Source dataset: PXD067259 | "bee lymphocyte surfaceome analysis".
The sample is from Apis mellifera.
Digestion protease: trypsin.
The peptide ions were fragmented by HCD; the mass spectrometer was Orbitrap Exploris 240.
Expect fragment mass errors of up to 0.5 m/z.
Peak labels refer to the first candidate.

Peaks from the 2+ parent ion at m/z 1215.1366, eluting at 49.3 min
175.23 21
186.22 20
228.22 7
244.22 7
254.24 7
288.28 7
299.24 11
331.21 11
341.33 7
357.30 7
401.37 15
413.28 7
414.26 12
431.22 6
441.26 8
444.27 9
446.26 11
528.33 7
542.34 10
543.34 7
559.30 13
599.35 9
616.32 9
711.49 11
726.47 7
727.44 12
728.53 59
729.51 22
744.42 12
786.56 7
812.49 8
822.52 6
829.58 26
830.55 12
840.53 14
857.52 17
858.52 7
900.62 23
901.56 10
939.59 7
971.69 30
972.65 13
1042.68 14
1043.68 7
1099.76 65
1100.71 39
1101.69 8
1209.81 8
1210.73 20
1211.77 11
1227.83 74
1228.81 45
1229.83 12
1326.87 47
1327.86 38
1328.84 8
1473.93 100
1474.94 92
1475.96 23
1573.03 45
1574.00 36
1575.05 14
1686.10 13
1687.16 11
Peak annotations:
* 1473.93 = y14+
* 1474.94 = y14+ isotope
* 1227.83 = y12+
* 1099.76 = y11+
* 728.53 = y6+
* 1326.87 = y13+
* 1228.81 = y12+ isotope
* 1573.03 = y15+
* 1100.71 = y11+ isotope
* 1327.86 = y13+ isotope
* 1574.00 = y15+ isotope
* 971.69 = y9+
* 829.58 = y7+
* 900.62 = y8+
* 729.51 = y6+ isotope
* 175.23 = y1+
* 186.22 = b2+
* 1210.73 = y12-NH3+
* 857.52 = b8+
* 401.37 = y3+
* 840.53 = b8-NH3+
* 1042.68 = y10+
* 972.65 = y9+ isotope
* 1686.10 = y16+
* 727.44 = b7-NH3+
* 414.26 = b4+
* 744.42 = b7+
* 830.55 = y7+ isotope
* 1687.16 = y16+ isotope
* 711.49 = y6-NH3+
* 1211.77 = y12-NH3+ isotope
* 299.24 = b3+
* 901.56 = y8+ isotope
* 616.32 = b6+
* 599.35 = b6-NH3+
* 812.49 = y7-NH3+
* 1209.81 = y12-H2O+
* 726.47 = b7-H2O+
* 858.52 = b8+ isotope
* 939.59 = b9-NH3+
* 1043.68 = y10+ isotope
* 288.28 = y2+
Call: ANLDSDQLVFVQGAAATPTELLR, probability 0.99
PTMs: none
Monoisotopic mass: 2428.2598 Da
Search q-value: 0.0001
From protein: Uncharacterized protein LOC409180 isoform X1 (LOC409180, A0A7M7IMH5)
Protein positions: 61-83
Taxon: Apis mellifera
Neutral mass: 2428.259 Da
Stretches of unproven order: A1-N2, S5-D6, P18-E20